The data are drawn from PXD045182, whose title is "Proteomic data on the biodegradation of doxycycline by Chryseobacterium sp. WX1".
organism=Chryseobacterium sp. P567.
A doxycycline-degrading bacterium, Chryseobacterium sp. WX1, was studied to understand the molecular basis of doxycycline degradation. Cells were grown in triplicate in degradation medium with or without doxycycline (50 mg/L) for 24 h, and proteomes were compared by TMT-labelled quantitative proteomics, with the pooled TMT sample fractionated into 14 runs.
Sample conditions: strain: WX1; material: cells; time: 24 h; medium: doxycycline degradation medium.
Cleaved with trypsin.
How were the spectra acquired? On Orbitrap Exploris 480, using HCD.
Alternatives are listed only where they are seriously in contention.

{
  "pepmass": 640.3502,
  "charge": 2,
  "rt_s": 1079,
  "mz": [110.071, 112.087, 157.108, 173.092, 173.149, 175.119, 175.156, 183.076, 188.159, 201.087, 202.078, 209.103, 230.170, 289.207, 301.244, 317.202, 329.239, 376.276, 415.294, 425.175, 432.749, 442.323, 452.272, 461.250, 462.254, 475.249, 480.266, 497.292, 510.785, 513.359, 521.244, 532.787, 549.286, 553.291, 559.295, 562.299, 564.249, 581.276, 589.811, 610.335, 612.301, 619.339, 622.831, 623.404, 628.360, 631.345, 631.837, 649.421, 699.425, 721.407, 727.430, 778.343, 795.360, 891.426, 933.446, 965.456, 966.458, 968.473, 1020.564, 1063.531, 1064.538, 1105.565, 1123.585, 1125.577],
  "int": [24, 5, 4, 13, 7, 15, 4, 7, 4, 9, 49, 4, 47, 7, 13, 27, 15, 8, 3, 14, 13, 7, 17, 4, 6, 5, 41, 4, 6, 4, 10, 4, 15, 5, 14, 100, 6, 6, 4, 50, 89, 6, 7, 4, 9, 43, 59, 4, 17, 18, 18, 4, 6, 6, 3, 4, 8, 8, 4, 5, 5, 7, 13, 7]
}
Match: (+229.16)-VIAADNNVGR + a sodium ion in place of a proton (+21.982 Da) (site open)
Posterior probability: 55%
Also possible: none in contention
Measured neutral mass: 1278.686 Da
Ions assigned: 631.837 (prec-NH3++), 230.170 (cleaved tag), 631.345 (prec-H2O++), 721.407 (b(5)), 175.119 (y(1)), 329.239 (b(1)), 559.295 (y(5)), 301.244 (a(1)), 442.323 (b(2)), 112.087 (immonium R-NH3), 157.108 (y(1)-H2O), 513.359 (b(3)), 933.446 (y(9)-H2O)